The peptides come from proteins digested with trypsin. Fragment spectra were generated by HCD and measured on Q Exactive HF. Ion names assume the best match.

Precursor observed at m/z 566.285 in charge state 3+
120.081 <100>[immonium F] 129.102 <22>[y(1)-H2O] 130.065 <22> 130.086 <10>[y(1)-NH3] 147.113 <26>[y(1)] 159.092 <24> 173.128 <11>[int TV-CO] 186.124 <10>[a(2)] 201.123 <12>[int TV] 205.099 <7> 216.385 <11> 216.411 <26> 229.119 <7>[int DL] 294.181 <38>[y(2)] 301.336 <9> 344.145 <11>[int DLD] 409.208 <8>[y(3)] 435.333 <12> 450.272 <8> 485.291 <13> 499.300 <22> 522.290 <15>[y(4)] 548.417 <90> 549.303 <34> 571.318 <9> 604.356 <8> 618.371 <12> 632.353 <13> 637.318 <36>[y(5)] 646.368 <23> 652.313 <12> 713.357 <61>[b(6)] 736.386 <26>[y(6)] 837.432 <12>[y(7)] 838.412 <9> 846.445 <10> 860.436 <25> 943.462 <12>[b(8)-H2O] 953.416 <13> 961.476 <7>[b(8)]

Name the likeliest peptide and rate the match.
NVRDLDFTVDLDFK (probable, 90%)

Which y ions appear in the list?
y1, y2, y3, y4, y5, y6 and y7.

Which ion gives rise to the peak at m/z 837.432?
m/z 837.432: y(7), the last 7 residues (TVDLDFK), charge 1+.

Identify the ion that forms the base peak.
The peak at m/z 120.081 is assigned to immonium F, which represents the immonium ion of phenylalanine.